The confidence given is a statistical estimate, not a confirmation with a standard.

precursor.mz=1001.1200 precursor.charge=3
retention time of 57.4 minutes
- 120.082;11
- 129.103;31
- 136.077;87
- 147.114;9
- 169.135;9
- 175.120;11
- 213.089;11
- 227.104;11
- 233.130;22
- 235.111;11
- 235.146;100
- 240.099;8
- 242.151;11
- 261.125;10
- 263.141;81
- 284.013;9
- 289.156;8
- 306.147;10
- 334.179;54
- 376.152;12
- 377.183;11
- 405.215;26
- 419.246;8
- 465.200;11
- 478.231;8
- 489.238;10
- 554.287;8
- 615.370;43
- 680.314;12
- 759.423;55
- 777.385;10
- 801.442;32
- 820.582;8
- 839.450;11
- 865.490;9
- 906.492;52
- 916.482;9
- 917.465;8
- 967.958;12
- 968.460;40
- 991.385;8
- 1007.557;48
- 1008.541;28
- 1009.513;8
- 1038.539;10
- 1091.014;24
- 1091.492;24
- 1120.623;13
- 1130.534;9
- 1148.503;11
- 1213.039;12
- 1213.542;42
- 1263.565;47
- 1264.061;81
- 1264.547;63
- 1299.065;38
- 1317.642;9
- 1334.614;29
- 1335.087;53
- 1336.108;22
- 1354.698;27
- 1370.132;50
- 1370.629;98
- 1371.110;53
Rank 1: VYAAATEDMDC[Carbamidomethyl]LTFGSPVLM[Oxidation]RHLTASE, uncertain, 60% / VYAAATEDM[Oxidation]DC[Carbamidomethyl]LTFGSPVLMRHLTASE, outside chance, 30%
Precursor neutral mass: 3000.338 Da
Fragment matches (first sequence):
235.146 → a(2)
1370.629 → y(25)(2+)+i
136.077 → immonium Y
263.141 → b(2)
1264.061 → y(22)(2+)+i
334.179 → b(3)
1370.132 → y(25)(2+)
1263.565 → y(22)(2+)
1299.065 → y(23)(2+)
1334.614 → y(24)(2+)
405.215 → b(4)
1091.014 → y(19)(2+)
1213.039 → y(21)(2+)
967.958 → y(17)(2+)
1148.503 → y(20)(2+)
120.082 → immonium F
377.183 → int(YAAA)
306.147 → int(YAA)
554.287 → int(LM[Oxidation]RH)

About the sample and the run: The sample was prepared from Homo sapiens. The spectra were recorded with HCD fragmentation.